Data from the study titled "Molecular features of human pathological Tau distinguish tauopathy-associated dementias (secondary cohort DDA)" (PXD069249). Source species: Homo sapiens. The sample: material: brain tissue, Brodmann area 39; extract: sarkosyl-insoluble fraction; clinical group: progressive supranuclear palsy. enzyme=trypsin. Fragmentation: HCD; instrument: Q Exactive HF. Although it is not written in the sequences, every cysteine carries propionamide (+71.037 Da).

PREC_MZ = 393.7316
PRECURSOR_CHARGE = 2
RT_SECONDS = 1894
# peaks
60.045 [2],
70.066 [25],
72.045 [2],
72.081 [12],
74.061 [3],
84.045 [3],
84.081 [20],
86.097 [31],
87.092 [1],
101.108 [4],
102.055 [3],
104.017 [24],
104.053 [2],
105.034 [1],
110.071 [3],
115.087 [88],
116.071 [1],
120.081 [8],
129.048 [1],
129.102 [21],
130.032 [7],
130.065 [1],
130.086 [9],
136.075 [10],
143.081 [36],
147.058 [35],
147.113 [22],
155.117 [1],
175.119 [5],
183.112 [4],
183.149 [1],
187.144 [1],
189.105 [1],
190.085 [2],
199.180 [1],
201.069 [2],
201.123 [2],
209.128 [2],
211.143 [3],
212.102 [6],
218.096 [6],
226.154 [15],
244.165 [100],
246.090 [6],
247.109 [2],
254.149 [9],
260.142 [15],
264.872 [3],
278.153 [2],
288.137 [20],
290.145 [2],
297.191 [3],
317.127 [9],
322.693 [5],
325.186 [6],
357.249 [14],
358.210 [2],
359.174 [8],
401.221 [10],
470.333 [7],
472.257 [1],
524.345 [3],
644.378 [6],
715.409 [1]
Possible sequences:
1) AACLLPK | very strong
Formula: C35H63N9O9S; Theoretical neutral mass: 785.4469 Da; Explained intensity: 73%; Residues the ladder does not order: none
Fragment annotation: 70.066 -> Imm-P, 84.081 -> Imm-K-NH3, 86.097 -> Imm-L/I, 101.108 -> Imm-K, 115.087 -> a2, 129.102 -> y1-H2O, 130.086 -> y1-NH3, 143.081 -> b2, 147.113 -> y1, 183.149 -> LP-CO internal, 211.143 -> LP internal, 218.096 -> AC-CO internal, 226.154 -> y2-H2O, 244.165 -> y2, 246.090 -> AC internal, 260.142 -> CL-CO internal, 288.137 -> CL internal, 317.127 -> b3, 322.693 -> y5 2+, 357.249 -> y3, 358.210 -> y6 2+, 359.174 -> ACL internal, 401.221 -> CLL internal, 470.333 -> y4, 472.257 -> ACLL internal, 644.378 -> y5, 715.409 -> y6